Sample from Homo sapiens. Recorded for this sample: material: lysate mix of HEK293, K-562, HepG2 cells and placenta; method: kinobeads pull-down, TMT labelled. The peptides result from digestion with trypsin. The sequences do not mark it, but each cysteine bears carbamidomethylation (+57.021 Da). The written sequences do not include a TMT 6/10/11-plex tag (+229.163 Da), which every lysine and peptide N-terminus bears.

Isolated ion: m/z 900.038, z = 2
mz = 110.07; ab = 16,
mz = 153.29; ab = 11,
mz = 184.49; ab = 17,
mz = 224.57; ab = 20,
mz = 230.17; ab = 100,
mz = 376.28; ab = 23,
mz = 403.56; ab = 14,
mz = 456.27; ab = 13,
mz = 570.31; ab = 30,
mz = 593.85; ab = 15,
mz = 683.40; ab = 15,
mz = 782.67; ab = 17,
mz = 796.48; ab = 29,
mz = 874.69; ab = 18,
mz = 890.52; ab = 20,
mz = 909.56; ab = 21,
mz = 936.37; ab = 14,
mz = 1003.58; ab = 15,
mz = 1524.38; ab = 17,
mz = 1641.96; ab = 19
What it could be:
* PENLLLGSAGELK (very high)
PTMs: only the fixed ones; Calculated mass: 1798.0606 Da; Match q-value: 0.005; Source protein: Aurora kinase A (AURKA, O14965); Organism: Homo sapiens; Stretches of unproven order: P1-E2, G7-L12
Interpreted peaks:
mz = 110.07; ab = 16; id = ?,
mz = 153.29; ab = 11; id = ?,
mz = 184.49; ab = 17; id = ?,
mz = 224.57; ab = 20; id = ?,
mz = 230.17; ab = 100; id = whole tag,
mz = 376.28; ab = 23; id = y1,
mz = 403.56; ab = 14; id = ?,
mz = 456.27; ab = 13; id = b2,
mz = 570.31; ab = 30; id = b3,
mz = 593.85; ab = 15; id = ?,
mz = 683.40; ab = 15; id = b4,
mz = 782.67; ab = 17; id = ?,
mz = 796.48; ab = 29; id = b5,
mz = 874.69; ab = 18; id = ?,
mz = 890.52; ab = 20; id = y7,
mz = 909.56; ab = 21; id = b6,
mz = 936.37; ab = 14; id = ?,
mz = 1003.58; ab = 15; id = ?,
mz = 1524.38; ab = 17; id = ?,
mz = 1641.96; ab = 19; id = ?